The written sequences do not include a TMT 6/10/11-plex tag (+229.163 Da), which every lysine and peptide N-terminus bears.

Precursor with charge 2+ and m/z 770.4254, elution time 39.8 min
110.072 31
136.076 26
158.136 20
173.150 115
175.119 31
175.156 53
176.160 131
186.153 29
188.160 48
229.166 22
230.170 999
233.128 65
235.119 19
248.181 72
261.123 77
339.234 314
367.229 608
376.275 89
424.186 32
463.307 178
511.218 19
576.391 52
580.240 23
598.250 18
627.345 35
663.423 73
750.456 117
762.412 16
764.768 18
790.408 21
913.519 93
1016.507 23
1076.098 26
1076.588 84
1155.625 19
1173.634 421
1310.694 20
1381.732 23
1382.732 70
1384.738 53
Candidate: HPYYSSISK (prob. 99%)
Modifications: only the fixed ones
Formula: C66[13C]8H112N14[15N]2O19
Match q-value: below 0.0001
Organism: Equus caballus
Observed mass: 1538.836 Da
Order not fixed by the main ion series: none
Ion assignments:
  110.072 immonium H
  136.076 immonium Y
  230.170 tag ion
  233.128 internal PY-CO
  261.123 internal PY
  339.234 a1
  367.229 b1
  376.275 y1
  424.186 internal PYY
  463.307 y2
  511.218 internal PYYS
  576.391 y3
  598.250 internal PYYSS
  627.345 b3
  663.423 y4
  750.456 y5
  762.412 a4
  790.408 b4
  913.519 y6
  1076.588 y7
  1155.625 y8-H2O
  1173.634 y8

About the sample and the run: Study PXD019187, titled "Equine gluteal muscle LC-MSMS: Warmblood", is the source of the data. In terms of species, the sample is from Equus caballus. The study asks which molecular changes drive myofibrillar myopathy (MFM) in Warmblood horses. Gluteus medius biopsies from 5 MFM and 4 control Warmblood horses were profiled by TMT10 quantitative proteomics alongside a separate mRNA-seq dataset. Proteins were subjected to digestion with trypsin. The spectra were recorded on Q Exactive HF.